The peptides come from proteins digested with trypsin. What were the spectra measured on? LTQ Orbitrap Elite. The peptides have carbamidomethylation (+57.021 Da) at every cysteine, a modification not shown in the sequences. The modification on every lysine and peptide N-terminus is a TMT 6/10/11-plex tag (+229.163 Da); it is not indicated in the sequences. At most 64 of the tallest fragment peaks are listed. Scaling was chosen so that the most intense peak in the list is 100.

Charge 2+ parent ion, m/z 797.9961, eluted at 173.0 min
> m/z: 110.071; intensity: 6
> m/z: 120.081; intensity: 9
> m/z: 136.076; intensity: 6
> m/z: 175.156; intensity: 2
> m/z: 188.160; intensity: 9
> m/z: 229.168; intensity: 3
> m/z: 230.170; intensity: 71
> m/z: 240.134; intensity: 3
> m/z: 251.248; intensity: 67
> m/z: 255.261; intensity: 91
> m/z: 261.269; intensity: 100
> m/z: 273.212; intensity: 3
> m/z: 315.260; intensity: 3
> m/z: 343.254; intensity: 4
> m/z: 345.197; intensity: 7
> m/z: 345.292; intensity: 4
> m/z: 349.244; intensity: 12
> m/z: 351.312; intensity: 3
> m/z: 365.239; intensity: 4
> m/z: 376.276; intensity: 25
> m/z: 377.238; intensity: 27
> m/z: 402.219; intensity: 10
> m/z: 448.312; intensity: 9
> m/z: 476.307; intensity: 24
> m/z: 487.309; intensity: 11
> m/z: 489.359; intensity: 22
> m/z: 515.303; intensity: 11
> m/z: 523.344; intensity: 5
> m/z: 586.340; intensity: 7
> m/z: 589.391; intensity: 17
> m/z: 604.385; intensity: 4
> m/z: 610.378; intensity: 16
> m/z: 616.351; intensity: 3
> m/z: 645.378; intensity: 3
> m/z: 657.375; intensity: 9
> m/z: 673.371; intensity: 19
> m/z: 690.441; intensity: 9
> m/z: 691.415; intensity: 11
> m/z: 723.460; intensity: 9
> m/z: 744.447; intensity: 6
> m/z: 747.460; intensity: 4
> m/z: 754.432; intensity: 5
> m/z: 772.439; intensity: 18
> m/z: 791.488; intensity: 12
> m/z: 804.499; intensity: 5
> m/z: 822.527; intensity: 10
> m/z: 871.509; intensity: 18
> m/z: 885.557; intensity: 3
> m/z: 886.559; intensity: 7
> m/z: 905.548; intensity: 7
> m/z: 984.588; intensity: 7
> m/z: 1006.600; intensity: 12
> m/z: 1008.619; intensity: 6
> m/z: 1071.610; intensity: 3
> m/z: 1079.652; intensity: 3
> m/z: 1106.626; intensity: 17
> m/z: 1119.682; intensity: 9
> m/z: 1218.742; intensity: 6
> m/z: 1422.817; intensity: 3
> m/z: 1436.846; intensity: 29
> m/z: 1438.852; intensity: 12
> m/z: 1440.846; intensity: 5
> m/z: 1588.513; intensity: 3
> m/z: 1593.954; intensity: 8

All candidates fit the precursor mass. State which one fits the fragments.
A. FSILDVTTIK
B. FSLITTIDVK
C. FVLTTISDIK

Which one? C, FVLTTISDIK. Compare the matched b and y ions: 7 for A, 7 for B and 15 for C.

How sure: secure, 99%
Interpreted peaks: 120.081 -> Imm-F, 230.170 -> cleaved tag, 349.244 -> a1, 376.276 -> y1, 377.238 -> b1, 448.312 -> a2, 476.307 -> b2, 489.359 -> y2, 589.391 -> b3, 604.385 -> y3, 690.441 -> b4, 691.415 -> y4, 791.488 -> b5, 804.499 -> y5, 886.559 -> b6-18, 905.548 -> y6, 1006.600 -> y7, 1106.626 -> b8, 1119.682 -> y8, 1218.742 -> y9